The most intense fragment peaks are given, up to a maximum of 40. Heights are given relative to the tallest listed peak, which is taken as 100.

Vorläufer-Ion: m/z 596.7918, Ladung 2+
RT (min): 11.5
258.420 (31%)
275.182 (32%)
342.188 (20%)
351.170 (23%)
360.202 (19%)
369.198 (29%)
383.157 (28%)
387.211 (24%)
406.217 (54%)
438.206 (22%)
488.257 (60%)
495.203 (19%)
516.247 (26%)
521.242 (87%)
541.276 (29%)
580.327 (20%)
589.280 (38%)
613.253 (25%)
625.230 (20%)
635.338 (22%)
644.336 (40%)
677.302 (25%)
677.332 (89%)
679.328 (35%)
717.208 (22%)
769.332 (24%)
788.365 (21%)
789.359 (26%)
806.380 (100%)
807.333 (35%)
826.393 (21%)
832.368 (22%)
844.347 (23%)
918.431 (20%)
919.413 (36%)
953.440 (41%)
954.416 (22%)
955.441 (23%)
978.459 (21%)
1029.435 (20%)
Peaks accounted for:
* 369.198 = b3-H2O
* 387.211 = b3
* 406.217 = y3
* 488.257 = a4
* 516.247 = b4
* 521.242 = y4
* 541.276 = y9^2+
* 677.332 = y6
* 788.365 = y7-H2O
* 789.359 = y7-NH3
* 806.380 = y7
* 953.440 = y8
* 1029.435 = b9-NH3
Top hit: [-17.0265]-QKFEGVDMQK (99%)
Modifications: cyclisation to pyroglutamate on the N-terminus | Molecular formula: C52H81N13O17S | Bonds covered: 6 of 9

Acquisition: Conditions of this sample: organism: Vibrio parahaemolyticus; strain: RIMD2210633. Digestion protease: trypsin.